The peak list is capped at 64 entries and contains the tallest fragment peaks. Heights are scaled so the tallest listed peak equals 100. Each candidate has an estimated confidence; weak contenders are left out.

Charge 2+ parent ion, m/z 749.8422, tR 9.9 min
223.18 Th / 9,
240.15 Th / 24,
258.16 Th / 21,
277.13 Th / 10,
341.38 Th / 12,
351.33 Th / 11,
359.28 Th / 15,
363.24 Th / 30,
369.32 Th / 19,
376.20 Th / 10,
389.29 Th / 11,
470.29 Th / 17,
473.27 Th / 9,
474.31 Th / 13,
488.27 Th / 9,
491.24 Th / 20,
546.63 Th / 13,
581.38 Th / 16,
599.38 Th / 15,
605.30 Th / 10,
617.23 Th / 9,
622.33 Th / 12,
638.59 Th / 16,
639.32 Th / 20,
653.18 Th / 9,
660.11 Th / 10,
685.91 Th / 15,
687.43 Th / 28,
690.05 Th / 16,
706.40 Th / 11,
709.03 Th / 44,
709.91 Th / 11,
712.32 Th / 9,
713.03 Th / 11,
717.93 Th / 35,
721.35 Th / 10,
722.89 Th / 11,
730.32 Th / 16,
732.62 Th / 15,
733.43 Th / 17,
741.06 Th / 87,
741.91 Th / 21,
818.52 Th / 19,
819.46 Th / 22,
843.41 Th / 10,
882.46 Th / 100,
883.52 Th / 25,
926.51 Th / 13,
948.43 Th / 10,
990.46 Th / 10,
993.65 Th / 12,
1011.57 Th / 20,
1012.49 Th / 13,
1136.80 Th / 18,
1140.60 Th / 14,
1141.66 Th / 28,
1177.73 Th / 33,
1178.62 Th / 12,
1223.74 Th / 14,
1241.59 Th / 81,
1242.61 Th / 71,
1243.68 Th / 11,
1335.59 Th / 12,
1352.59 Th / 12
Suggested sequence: EKTEEMLM[+15.9949]QSEK
How sure: very likely
Runners-up: EKTEEM[+15.9949]LMQSEK (long shot)
These differ only in where the modification sits.
Modified residues: oxidation on M8 | Monoisotopic mass: 1497.6691 Da | Error: +0.5 ppm | Matched intensity: 53% | Bonds covered: 8 of 11 | Source protein: Caprin family member 2 (Caprin2, A0ABK0M449) | Organism: Rattus norvegicus | Measured neutral mass: 1497.670 Da
Peak assignments under the best match:
b2-H2O+ 240.15
b2+ 258.16
b3+ 359.28
y3+ 363.24
y6++ 376.20
b4-H2O+ 470.29
y4-H2O+ 473.27
y4-NH3+ 474.31
b4+ 488.27
y4+ 491.24
b5-H2O+ 599.38
b5+ 617.23
b6-H2O+ 730.32
y6-H2O+ 733.43
p-H2O++ 741.06
b7-H2O+ 843.41
y7+ 882.46
y7+ isotope 883.52
b8-H2O+ 990.46
y8+ 1011.57
y8+ isotope 1012.49
y9+ 1140.60
y10+ 1241.59
y10+ isotope 1242.61
b11-NH3+ 1335.59
b11+ 1352.59

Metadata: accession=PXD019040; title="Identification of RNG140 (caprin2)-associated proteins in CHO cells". Species of origin: Rattus norvegicus. Sample details: strain: CHO; material: cells; genotype: stable expression of RNG140-GFP; treatment: anti-GFP immunoprecipitation; extract: immunoprecipitate, in-gel trypsin digest. Protease for the digest: trypsin. The data come from LTQ Orbitrap Elite. Fragment tolerance: 0.5 m/z.